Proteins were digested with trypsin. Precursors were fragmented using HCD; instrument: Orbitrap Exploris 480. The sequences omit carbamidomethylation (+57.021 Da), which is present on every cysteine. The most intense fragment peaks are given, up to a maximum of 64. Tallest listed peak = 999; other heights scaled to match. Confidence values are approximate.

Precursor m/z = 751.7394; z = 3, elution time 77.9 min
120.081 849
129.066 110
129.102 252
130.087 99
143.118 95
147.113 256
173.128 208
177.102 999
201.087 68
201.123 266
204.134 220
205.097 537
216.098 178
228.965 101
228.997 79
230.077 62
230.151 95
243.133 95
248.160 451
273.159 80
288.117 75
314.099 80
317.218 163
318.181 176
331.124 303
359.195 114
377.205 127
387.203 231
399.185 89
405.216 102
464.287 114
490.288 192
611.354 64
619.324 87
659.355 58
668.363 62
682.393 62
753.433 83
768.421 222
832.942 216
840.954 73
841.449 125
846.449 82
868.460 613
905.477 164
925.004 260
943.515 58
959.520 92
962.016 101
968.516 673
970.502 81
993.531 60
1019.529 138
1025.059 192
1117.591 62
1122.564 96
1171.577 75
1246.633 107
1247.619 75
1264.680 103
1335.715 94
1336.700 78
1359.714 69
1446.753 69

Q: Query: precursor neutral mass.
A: Computed: 2252.196 Da. Method: (m/z − 1.00728) × 3.

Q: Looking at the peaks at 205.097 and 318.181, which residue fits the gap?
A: The separation is 113.084, consistent with leucine or isoleucine (L/I) at residue mass 113.084.

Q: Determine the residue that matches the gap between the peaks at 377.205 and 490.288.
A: A gap of 113.083 fits leucine or isoleucine (L/I), residue mass 113.084.

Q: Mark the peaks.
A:
120.08 → F immonium
129.10 → y1-H2O
130.09 → y1-NH3
147.11 → y1
173.13 → internal LS-CO
177.10 → a2
201.09 → internal AE
201.12 → internal LS
205.10 → b2
230.15 → y2-H2O
243.13 → internal LE
248.16 → y2
288.12 → internal AES
318.18 → b3
359.20 → y3-H2O
377.21 → y3
387.20 → b4-H2O
405.22 → b4
490.29 → y4
619.32 → y5
659.36 → y11-H2O 2+
668.36 → y11 2+
768.42 → y13 2+
832.94 → y14 2+
846.45 → y7
868.46 → y15 2+
925.00 → y16 2+
959.52 → y17-H2O 2+
968.52 → y17 2+
993.53 → y8
1025.06 → y18 2+
1122.56 → y9
1264.68 → y10
1335.72 → y11

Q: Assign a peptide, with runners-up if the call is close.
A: {"GFLSIAESIAK(+14.02)EFNLELETK": 0.90}

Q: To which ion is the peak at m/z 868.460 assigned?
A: m/z 868.460 is labelled y15 2+, which refers to the last 15 residues (AESIAKEFNLELETK), charge 2+.

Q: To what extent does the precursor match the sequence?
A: The computed m/z is 751.7386; the error is therefore +1.0 ppm.